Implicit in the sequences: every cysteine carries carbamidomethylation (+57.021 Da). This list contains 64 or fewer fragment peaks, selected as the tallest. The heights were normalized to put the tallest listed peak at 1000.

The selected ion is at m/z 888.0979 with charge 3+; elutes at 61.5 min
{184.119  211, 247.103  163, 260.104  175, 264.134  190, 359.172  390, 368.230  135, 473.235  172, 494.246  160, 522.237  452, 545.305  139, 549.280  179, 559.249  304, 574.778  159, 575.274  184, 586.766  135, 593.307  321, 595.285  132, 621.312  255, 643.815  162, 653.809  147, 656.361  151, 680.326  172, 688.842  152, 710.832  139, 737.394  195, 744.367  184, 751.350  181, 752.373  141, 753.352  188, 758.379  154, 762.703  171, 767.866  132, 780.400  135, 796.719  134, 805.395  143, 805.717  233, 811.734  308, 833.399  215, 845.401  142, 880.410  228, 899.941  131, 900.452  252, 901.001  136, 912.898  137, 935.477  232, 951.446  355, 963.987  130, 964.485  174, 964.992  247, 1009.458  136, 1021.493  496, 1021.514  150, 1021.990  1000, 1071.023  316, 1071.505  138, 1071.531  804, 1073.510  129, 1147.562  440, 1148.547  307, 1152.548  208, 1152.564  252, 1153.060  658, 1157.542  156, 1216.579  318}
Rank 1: VMQYVN(deam)GAATTHQLPVAEAMLTCR [90%]
Mods: deamidation on N6; Molecular formula: C113H184N32O36S3; Monoisotopic mass: 2661.2713 Da; Mass error: +0.2 ppm; Cleavages seen: 13 of 23; Observed mass: 2661.272 Da; Order not shown by the fragments: V1-M2, A9-L14, P15-V16, L21-R24
Annotation:
{184.119  211 "?", 247.103  163 "?", 260.104  175 "?", 264.134  190 "?", 359.172  390 "b3", 368.230  135 "?", 473.235  172 "?", 494.246  160 "a4", 522.237  452 "b4", 545.305  139 "?", 549.280  179 "y4", 559.249  304 "?", 574.778  159 "?", 575.274  184 "?", 586.766  135 "?", 593.307  321 "?", 595.285  132 "?", 621.312  255 "b5", 643.815  162 "?", 653.809  147 "?", 656.361  151 "?", 680.326  172 "y5", 688.842  152 "?", 710.832  139 "?", 737.394  195 "?", 744.367  184 "?", 751.350  181 "y6", 752.373  141 "?", 753.352  188 "?", 758.379  154 "b14^2", 762.703  171 "?", 767.866  132 "?", 780.400  135 "?", 796.719  134 "?", 805.395  143 "y14-NH3^2", 805.717  233 "?", 811.734  308 "?", 833.399  215 "?", 845.401  142 "?", 880.410  228 "y7", 899.941  131 "y16^2", 900.452  252 "?", 901.001  136 "?", 912.898  137 "?", 935.477  232 "y17^2", 951.446  355 "y8", 963.987  130 "y18^2", 964.485  174 "y18^2 isotope", 964.992  247 "y18^2 2nd isotope", 1009.458  136 "?", 1021.493  496 "y19^2", 1021.514  150 "?", 1021.990  1000 "y19^2 isotope", 1071.023  316 "y20^2", 1071.505  138 "?", 1071.531  804 "?", 1073.510  129 "?", 1147.562  440 "y10", 1148.547  307 "?", 1152.548  208 "?", 1152.564  252 "y21^2", 1153.060  658 "y21^2 isotope", 1157.542  156 "?", 1216.579  318 "y22^2"}

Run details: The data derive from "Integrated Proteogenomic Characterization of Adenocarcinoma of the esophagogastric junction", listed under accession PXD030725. Derived from Homo sapiens. Conditions of this sample: material: esophagogastric junction tissue. Enzyme: trypsin. Spectra from autoflex.